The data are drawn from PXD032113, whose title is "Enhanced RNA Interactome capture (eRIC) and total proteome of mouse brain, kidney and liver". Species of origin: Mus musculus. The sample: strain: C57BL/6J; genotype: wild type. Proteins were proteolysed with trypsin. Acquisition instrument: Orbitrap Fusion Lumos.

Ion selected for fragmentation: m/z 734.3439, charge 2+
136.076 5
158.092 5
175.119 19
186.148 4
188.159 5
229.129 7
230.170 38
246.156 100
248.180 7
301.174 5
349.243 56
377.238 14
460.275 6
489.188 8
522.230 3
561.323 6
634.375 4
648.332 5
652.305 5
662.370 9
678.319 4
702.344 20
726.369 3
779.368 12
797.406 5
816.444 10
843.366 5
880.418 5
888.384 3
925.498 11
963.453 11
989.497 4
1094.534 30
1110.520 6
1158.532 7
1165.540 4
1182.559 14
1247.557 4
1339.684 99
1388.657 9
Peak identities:
246.156  y2
349.243  a1
230.170  whole tag
702.344  precursor-64^2
175.119  y1
377.238  b1
779.368  y7-64
662.370  b4-64
229.129  y2-17
1158.532  b8-64
561.323  b3-64
460.275  b2-64
797.406  b5
843.366  y7
880.418  y8-64
158.092  y1-17
136.076  imm(Y)
678.319  y6-64
726.369  b4
What it could be:
#1 (+229.16)-FM(+15.99)TTAM(+15.99)YDAR: near certain
Modified residues: a TMT 6/10/11-plex tag on the N-terminus, oxidation on M2 and oxidation on M6; Formula: C60[13C]4H99N14[15N]O20S2; Monoisotopic mass: 1466.6737 Da; Share of listed intensity explained: 57%; Bond coverage: 6 of 9; Protein match: Regulator of nonsense transcripts 1 (Upf1, Q9EPU0); Residues: 935-944; Organism: Mus musculus; Precursor neutral mass: 1466.673 Da